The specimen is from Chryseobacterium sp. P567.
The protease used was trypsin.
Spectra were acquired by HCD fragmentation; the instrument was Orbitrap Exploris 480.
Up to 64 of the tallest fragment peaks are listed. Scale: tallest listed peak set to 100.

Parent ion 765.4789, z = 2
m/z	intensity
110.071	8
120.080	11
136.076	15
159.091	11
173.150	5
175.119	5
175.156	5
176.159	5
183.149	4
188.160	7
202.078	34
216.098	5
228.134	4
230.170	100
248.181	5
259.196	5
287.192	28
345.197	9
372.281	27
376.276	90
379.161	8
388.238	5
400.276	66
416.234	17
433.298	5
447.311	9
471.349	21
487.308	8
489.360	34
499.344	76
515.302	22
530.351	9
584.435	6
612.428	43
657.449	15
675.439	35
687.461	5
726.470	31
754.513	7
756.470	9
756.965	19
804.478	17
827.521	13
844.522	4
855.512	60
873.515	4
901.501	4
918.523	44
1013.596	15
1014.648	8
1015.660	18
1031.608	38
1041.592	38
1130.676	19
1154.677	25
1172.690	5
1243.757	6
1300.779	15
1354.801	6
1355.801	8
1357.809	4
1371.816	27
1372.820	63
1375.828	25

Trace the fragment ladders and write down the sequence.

With a charge of 2+, the precursor at m/z 765.4789 amounts to 1528.943 Da as a neutral molecule.

y fragments, read from the C-terminus, starting with one water and one proton (19.018):
y1 376.276: +357.258 = K(+229.16)
y2 489.360: +113.084 = L/I
y3 675.439: +186.079 = W
y4 804.478: +129.039 = E
y5 918.523: +114.045 = N
y6 1031.608: +113.085 = L/I
y7 1130.676: +99.068 = V
y8 1243.757: +113.081 = L/I
Last y -> MH+ (whole peptide): 286.19 = G with the terminal +229.16

From a start of one proton (1.007), the b ions read from the N-terminal end:
b1 287.192: +286.185 = G with the terminal +229.16
b2 400.276: +113.084 = L/I
b3 499.344: +99.068 = V
b4 612.428: +113.084 = L/I
b5 726.470: +114.042 = N
b6 855.512: +129.042 = E
b7 1041.592: +186.080 = W
b8 1154.677: +113.085 = L/I
Taking water and the last b ion from MH+ leaves 357.26 = K(+229.16)

The peptide comes out as (tmt)-GLVINEWLK(tmt), calculated mass 1528.938 Da. The mass differences alone cannot distinguish L from I.

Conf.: confident
Ions assigned: y1+ (376.276) | y2+ (489.360) | y3+ (675.439) | y4+ (804.478) | y5+ (918.523) | y6+ (1031.608) | y7+ (1130.676) | y8+ (1243.757) | b1+ (287.192) | b2+ (400.276) | b3+ (499.344) | b4+ (612.428) | b5+ (726.470) | b6+ (855.512) | b7+ (1041.592) | b8+ (1154.677) | y5-NH3+ (901.501) | y6-H2O+ (1013.596) | a1+ (259.196) | a2+ (372.281) | a3+ (471.349) | a4+ (584.435) | a6+ (827.521) | p-H2O++ (756.470) | p-NH3++ (756.965) | internal IN (228.134) | imm. W (159.091) | intact tag (230.170)